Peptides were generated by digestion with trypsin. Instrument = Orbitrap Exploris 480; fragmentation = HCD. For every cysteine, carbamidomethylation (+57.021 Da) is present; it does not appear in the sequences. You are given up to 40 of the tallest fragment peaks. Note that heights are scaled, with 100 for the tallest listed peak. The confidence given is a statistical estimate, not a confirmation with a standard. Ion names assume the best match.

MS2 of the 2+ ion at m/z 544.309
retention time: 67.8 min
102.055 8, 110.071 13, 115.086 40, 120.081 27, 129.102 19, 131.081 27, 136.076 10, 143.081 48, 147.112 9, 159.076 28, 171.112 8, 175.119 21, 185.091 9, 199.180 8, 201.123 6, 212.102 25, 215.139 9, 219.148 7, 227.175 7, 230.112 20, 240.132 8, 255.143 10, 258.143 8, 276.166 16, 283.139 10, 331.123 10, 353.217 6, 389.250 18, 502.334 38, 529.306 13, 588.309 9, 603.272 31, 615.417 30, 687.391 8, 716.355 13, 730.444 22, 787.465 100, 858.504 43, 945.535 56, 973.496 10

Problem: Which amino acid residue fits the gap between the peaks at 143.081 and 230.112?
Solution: The spacing of 87.031 matches serine (S), whose residue mass is 87.032.

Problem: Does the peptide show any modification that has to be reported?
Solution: No reportable modification.

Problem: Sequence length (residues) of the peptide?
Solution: Peptide length = 11 residues.

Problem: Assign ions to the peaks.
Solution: 175.12 (y(1) +R), 276.17 (y(2) +T), 389.25 (y(3) +I), 502.33 (y(4) +L), 615.42 (y(5) +I), 730.44 (y(6) +D), 787.47 (y(7) +G), 858.50 (y(8) +A), 945.54 (y(9) +S), 143.08 (b(2) +AA), 230.11 (b(3) +S), 212.10 (b(3)-H2O), 283.14 (b(4)-H2O), 115.09 (a(2)), 131.08 (int(AS-CO)), 159.08 (int(AS)), 199.18 (int(IL-CO)), 215.14 (int(IT)), 227.18 (int(IL)), 331.12 (int(SAGD))

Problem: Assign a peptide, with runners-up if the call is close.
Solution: AASAGDILITR
Est. probability: 0.99
Runners-up: none
Probable second peptide in the scan: IGSILPDESR/2 at m/z 543.79, with 171.11 (b(2)), 258.14 (b(3)), 603.27 (y(5)), 716.36 (y(6)), 973.50 (y(9))